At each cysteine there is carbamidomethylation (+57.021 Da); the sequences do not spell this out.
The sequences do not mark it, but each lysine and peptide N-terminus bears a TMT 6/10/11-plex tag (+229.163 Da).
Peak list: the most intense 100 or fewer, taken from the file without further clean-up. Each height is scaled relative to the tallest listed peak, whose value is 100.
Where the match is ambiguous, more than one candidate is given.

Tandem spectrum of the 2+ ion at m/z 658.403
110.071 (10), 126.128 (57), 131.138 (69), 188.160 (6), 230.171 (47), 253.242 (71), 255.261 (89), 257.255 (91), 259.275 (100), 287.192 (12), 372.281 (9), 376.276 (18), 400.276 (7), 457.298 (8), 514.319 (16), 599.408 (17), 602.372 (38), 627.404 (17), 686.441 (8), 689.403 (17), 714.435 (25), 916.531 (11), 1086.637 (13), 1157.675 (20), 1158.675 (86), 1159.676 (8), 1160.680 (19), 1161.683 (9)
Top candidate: GLGGLSPEK [99%]
Mods: only the fixed ones | Chemical formula: C53[13C]8H104N12[15N]2O17 | Calculated monoisotopic mass: 1314.7913 Da | Cleavages seen: 7 of 8 | Neutral mass: 1314.791 Da | Order taken from the database: P7-E8
Peak assignments: reporter (126.128) | reporter (131.138) | intact tag (230.171) | b(1) (287.192) | a(2) (372.281) | y(1) (376.276) | b(2) (400.276) | b(3) (457.298) | b(4) (514.319) | a(5) (599.408) | y(3) (602.372) | b(5) (627.404) | a(6) (686.441) | y(4) (689.403) | b(6) (714.435) | y(7) (916.531)

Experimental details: The sample originates from Mytilus galloprovincialis. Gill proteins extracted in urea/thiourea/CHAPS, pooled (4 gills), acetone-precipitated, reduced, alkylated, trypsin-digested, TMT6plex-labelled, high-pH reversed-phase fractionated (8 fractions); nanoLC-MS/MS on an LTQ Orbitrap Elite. Recorded for this sample: run type: fraction series; material: gills; mixed conditions: control, solvent control (acetone) and TDCPP 10 µg/L at 7 and 28 days; extract: high pH reversed-phase peptide fraction; fraction: fraction 5. The enzyme used for digestion was trypsin. Analysis was carried out on LTQ Orbitrap Elite.